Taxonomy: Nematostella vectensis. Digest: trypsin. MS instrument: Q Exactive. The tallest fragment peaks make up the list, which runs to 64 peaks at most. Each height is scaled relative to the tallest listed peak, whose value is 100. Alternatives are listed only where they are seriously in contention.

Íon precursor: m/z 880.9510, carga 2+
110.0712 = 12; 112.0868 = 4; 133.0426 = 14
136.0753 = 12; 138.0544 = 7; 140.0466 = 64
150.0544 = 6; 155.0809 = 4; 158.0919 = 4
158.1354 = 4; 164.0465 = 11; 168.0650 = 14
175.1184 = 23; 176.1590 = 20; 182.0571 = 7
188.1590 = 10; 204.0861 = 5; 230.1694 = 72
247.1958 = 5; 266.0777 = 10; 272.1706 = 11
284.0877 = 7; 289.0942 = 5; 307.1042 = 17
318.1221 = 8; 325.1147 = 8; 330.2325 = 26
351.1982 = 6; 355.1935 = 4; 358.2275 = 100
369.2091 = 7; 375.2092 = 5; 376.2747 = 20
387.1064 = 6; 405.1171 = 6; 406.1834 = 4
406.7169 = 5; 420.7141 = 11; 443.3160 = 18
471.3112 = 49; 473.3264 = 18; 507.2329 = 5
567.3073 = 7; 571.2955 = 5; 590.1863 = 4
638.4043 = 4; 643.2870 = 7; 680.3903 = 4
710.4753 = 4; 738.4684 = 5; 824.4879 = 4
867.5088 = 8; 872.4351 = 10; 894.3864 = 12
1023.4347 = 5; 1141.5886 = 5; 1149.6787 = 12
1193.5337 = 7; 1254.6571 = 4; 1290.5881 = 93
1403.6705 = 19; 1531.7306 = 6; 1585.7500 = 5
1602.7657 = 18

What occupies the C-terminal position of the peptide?
Arginine (R).

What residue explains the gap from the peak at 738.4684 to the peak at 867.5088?
The interval measures 129.0404 and matches glutamate (E), residue mass 129.0426.

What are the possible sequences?
(+229.16)-QLPGLENC(+57.02)ITAC(+57.02)R
Reliability: 0.99

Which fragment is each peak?
- 112.0868: immonium R-NH3
- 133.0426: immonium C(cam)
- 155.0809: int(PG)
- 158.0919: y1-NH3
- 175.1184: y1
- 230.1694: whole tag
- 318.1221: y2-NH3
- 330.2325: a1
- 358.2275: b1
- 406.1834: y3
- 443.3160: a2
- 471.3112: b2
- 507.2329: y4
- 710.4753: a5
- 738.4684: b5
- 867.5088: b6
- 872.4351: parent-NH3++
- 894.3864: y7
- 1023.4347: y8
- 1141.5886: b8
- 1193.5337: y10
- 1254.6571: b9
- 1290.5881: y11
- 1403.6705: y12

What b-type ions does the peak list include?
b1, b2, b5, b6, b8 and b9.